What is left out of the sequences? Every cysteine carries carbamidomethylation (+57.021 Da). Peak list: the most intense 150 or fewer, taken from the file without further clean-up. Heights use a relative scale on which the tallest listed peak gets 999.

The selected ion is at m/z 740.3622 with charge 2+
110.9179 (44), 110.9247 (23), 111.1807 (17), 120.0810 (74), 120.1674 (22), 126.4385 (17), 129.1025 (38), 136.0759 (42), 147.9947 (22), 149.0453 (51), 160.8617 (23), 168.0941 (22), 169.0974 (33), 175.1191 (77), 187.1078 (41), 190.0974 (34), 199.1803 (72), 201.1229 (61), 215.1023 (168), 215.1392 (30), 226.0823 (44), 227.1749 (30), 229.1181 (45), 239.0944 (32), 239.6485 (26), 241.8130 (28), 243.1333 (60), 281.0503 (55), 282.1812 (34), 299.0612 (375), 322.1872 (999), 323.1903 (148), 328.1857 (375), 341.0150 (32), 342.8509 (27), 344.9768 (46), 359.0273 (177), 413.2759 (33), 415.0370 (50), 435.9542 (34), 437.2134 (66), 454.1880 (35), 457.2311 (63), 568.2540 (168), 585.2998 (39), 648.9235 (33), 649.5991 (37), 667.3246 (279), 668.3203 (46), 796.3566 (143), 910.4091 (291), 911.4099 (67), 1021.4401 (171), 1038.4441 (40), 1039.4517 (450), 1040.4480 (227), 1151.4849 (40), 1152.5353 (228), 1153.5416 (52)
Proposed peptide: VDIIENQ(+0.98)VMDFR - 0.90; else VDIIEN(+0.98)QVMDFR - 0.10
Positional isomers that this scan does not fully resolve.
Chemical formula: C64H102N16O22S | From protein: Glutathione S-transferase Mu 3 (GSTM3, P21266) | Location: 101-112 | Protein's organism: Homo sapiens | Neutral mass: 1478.710 Da | Order taken from the database: V1-D2, N6-Q7
Explained peaks for the first candidate:
y1+ 175.1191
y2+ 322.1872
y3+ 437.2134
y4+ 568.2540
y5+ 667.3246
y7+ 910.4091
y8+ 1039.4517
y9+ 1152.5353
b2+ 215.1023
b3+ 328.1857
y8-H2O+ 1021.4401
a2+ 187.1078
internal II-CO 199.1803
internal DI-CO 201.1229
internal IE-CO 215.1392
internal II 227.1749
internal DI 229.1181
internal IE 243.1333
imm F 120.0810
y2+ 13C 323.1903
y7+ 13C 911.4099
y8+ 13C 1040.4480
y9+ 13C 1153.5416

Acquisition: The analysed material came from Homo sapiens. The peptides result from digestion with trypsin. Ion dissociation was performed by HCD.